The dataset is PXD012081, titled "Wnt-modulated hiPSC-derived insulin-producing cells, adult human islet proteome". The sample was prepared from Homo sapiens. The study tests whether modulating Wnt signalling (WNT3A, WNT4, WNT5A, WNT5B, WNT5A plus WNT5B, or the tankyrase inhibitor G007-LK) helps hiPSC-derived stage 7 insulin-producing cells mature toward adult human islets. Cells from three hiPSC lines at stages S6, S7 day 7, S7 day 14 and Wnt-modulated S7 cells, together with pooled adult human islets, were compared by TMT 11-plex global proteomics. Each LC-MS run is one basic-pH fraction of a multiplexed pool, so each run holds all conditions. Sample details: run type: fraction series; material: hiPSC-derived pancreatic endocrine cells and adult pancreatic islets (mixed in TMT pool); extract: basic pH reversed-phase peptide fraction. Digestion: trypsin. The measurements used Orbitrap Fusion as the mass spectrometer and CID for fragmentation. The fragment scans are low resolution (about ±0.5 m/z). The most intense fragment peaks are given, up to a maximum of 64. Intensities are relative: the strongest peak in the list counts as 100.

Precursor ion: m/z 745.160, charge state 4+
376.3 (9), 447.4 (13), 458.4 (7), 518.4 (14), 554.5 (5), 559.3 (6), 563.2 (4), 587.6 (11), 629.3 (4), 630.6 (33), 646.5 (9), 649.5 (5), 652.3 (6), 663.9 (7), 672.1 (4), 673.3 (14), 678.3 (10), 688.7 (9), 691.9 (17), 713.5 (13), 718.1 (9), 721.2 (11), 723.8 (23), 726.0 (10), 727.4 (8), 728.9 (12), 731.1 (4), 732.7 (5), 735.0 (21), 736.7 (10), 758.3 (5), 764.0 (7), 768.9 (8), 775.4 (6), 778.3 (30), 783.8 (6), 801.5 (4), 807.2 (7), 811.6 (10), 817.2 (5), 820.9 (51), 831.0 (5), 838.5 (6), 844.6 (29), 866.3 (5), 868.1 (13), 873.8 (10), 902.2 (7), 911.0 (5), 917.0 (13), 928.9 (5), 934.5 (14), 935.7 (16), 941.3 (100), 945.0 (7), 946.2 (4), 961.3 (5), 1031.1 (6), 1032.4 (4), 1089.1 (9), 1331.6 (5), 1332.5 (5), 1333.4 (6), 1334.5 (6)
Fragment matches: 376.3 y1 +K(tmt) | 447.4 y2 +A | 518.4 y3 +A | 646.5 y4 +Q | 775.4 y5 +E | 678.3 y13^3+ | 721.2 y14^3+ +E | 559.3 b3 +(tmt)-EAE | 817.2 b5 +EE | 831.0 b8^2+ +EK(tmt)K(tmt) | 587.6 b9^3+ +V | 945.0 b10^2+ +E | 630.6 b10^3+ | 673.3 b12^3+ +GA | 778.3 b15^3+ +GEE | 820.9 b16^3+ +Q
Match: (tmt)-EAEEEEK(tmt)K(tmt)VEGAGEEQAAK(tmt) (very strong, 99%)
Theoretical neutral mass: 2976.6063 Da
Bonds covered: 12 of 18
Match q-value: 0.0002
Protein: Neurofilament light polypeptide (NEFL, P07196)
Observed mass: 2976.611 Da